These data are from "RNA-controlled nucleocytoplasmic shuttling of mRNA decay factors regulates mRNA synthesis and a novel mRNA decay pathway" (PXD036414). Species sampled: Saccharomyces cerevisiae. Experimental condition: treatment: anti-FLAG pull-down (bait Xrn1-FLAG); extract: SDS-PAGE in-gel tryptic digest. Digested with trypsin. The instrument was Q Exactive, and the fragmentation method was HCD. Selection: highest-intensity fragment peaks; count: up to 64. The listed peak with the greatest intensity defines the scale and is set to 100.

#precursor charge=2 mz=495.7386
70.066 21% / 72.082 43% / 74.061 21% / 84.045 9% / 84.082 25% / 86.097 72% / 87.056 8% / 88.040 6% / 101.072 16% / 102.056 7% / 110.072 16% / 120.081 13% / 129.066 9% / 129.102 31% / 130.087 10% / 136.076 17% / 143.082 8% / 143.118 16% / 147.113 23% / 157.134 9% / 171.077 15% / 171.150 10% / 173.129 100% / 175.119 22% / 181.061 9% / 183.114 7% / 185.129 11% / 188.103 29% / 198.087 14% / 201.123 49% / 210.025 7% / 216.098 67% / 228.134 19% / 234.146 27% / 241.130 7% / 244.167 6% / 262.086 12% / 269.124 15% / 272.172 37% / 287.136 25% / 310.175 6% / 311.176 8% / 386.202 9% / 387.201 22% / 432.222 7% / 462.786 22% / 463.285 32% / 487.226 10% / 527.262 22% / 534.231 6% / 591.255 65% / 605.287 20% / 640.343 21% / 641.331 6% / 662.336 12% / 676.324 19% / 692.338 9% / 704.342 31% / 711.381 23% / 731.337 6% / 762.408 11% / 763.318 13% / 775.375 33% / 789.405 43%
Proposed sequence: NTAIGM[+15.9949]PDR
Certainty: 99%
Theoretical neutral mass: 989.4600 Da | Mass error: +2.6 ppm | Matched intensity: 40% | Protein: Probable ATP-dependent RNA helicase DHR2 (DHR2, P36009) | Position in protein: 656-664 | Order not shown by the fragments: N1-T2, P7-D8
Labelled peaks:
- 70.066: Imm-P
- 74.061: Imm-T
- 86.097: Imm-L/I
- 87.056: a1
- 88.040: Imm-D
- 175.119: y1
- 188.103: a2
- 198.087: b2-H2O
- 216.098: b2
- 269.124: b3-H2O
- 287.136: b3
- 387.201: y3
- 487.226: prec-NH3++
- 527.262: y5-CH4SO
- 534.231: y4
- 591.255: y5
- 640.343: y6-CH4SO
- 704.342: y6
- 711.381: y7-CH4SO
- 775.375: y7